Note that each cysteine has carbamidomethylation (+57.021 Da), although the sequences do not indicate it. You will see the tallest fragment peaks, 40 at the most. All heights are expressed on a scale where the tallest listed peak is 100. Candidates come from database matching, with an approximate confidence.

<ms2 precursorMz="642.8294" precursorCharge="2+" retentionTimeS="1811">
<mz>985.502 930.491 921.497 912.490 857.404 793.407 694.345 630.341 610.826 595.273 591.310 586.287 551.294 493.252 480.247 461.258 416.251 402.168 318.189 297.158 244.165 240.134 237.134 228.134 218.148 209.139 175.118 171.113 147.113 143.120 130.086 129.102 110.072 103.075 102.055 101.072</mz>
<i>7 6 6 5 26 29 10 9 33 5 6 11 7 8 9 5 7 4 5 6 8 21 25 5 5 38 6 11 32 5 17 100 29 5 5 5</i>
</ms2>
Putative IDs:
* IGEKYVDM[Oxidation]SVK (confidence 0.99)
Elemental formula: C56H93N13O19S | Calculated mass: 1283.6431 Da | Mass error: +0.9 ppm | Bonds covered: 8 of 10 | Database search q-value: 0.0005 | Protein's organism: Homo sapiens | Precursor neutral mass: 1283.644 Da | Order not fixed by the main ion series: M8-V10
Fragment ions:
- E immonium, 102.055
- y1-18, 129.102
- y1-17, 130.086
- a2, 143.120
- y1, 147.113
- b2, 171.113
- y4-64, 416.251
- y8-64^2, 461.258
- y4, 480.247
- y8^2, 493.252
- y10^2, 586.287
- b5, 591.310
- y5, 595.273
- precursor-64^2, 610.826
- y6-64, 630.341
- y6, 694.345
- y7-64, 793.407
- y7, 857.404
- y8-64, 921.497
- y8, 985.502

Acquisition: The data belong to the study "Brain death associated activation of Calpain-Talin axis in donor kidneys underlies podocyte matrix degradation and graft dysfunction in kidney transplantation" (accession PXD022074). Sample: Homo sapiens. The study asks whether proteolytic degradation of podocyte cytoskeletal proteins in kidneys donated after brain death relates to post-transplant graft dysfunction. Pooled donor kidney biopsies from suboptimal and good outcome groups were separated by SDS-PAGE, and gel lanes were cut into slices for protein topography and migration analysis (PROTOMAP). Each pool was run in two aliquot lanes. The sample: run type: fraction series; material: kidney cortex biopsy, pooled; fraction: gel slice 20. Enzyme used for proteolysis: trypsin. The experiment used Q Exactive HF as its mass spectrometer.